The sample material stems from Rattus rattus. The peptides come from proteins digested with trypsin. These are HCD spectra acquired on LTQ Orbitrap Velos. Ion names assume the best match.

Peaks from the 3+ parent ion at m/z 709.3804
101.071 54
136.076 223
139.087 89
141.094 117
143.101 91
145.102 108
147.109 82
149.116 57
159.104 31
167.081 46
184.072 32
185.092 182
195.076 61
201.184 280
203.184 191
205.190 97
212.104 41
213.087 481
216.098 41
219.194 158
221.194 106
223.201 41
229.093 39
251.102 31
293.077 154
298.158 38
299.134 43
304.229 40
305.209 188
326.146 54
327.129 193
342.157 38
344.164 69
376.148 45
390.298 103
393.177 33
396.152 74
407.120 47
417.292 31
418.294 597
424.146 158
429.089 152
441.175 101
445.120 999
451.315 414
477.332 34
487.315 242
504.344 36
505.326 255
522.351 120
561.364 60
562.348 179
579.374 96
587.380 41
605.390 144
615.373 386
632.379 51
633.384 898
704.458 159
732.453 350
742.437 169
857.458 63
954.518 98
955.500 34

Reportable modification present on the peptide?
Yes, this peptide has an iTRAQ 8-plex tag on the N-terminus and an iTRAQ 8-plex tag on K13.

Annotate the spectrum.
101.071: imm(Q)
136.076: imm(Y)
185.092: int PD-CO
212.104: int NP
213.087: int PD
216.098: int SQ
229.093: int NN
305.209: tag ion
326.146: int NNP
327.129: int PDN
376.148: int PDY
390.298: a1
418.294: b1
441.175: int PDNN
451.315: y1
477.332: a2
487.315: b2-H2O
505.326: b2
561.364: y2-H2O
562.348: y2-NH3
579.374: y2
605.390: a3
615.373: b3-H2O
633.384: b3
704.458: a4
732.453: b4
742.437: y3
857.458: y4
954.518: y5

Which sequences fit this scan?
(itraq8)-LSQVPDNNPDYQK(itraq8) - very strong